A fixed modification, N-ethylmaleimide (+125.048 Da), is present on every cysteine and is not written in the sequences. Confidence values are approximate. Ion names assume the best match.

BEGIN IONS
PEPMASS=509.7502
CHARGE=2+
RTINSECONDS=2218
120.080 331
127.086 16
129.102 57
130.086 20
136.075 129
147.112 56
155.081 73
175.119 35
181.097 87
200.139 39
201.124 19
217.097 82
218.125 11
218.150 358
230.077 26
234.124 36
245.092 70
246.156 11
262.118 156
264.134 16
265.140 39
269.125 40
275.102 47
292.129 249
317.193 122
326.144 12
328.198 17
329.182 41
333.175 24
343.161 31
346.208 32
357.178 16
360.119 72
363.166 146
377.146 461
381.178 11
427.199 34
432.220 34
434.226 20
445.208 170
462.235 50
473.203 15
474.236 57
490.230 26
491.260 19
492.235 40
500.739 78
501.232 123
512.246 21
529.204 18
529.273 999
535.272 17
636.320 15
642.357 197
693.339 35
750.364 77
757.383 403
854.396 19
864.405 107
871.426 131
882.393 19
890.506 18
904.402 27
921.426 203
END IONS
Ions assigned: y1 175.119; y2 246.156; y3 317.193; y4 432.220; y5 529.273; y5++ 265.140; y6 642.357; y7 757.383; y8 871.426; b2 262.118; b3 377.146; b4 490.230; y5-NH3 512.246; y8-NH3 854.396; b2-NH3 245.092; b3-NH3 360.119; b4-NH3 473.203; a2 234.124; a4 462.235; int. ND 230.077; int. NDL 343.161; immonium F 120.080
ID: FNDLPDAAR [confident]
Share of listed intensity explained: 55%; Bond coverage: 8 of 8; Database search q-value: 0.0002; Order taken from the database: none

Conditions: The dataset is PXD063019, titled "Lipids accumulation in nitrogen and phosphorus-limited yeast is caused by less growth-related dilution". Species in the dataset: Yarrowia lipolytica and Rhodotorula toruloides. Sample conditions: strain: IFO0880; material: cells; method: label-free data-dependent acquisition, Orbitrap Fusion Lumos. Digest: trypsin. The fragmentation method was HCD.